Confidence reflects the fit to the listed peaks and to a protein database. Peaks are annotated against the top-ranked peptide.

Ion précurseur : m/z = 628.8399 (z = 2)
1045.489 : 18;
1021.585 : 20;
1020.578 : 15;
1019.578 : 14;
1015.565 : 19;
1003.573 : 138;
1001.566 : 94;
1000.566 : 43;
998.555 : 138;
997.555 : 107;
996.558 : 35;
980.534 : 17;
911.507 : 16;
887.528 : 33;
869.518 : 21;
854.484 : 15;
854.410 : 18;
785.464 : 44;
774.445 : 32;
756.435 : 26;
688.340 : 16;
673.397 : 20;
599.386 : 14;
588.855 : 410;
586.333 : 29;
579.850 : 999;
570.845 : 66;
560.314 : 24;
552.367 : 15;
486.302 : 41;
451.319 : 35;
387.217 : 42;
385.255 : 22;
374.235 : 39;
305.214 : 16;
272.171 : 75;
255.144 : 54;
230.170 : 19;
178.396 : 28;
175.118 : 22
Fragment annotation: 175.12 [y1] | 272.17 [y2] | 385.26 [y3] | 486.30 [y4] | 599.39 [y5] | 785.46 [y6] | 255.14 [y2-NH3] | 560.31 [b2-H3PO4] | 673.40 [b3-H3PO4] | 774.45 [b4-H3PO4] | 854.41 [b4-H2O] | 887.53 [b5-H3PO4] | 579.85 [precursor-H3PO4++] | 305.21 [cleaved tag]
Best match: [+304.2071]-S[+79.9663]WITIPR
Confidence: 99%
PTMs: a TMTpro tag on the N-terminus and phosphorylation on S1 | Theoretical neutral mass: 1255.6651 Da | Precursor mass error: +0.1 ppm | Cleavages seen: 6 of 6 | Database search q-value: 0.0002 | From protein: Centromere protein C (CENPC, Q03188) | Neutral mass: 1255.665 Da

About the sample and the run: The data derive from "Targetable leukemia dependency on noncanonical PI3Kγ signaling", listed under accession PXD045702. The sample under study is from Homo sapiens. Sample details: extract: phosphopeptide enrichment (Fe-NTA). Cleaved with trypsin. Fragment spectra were generated by HCD and measured on Orbitrap Fusion Lumos.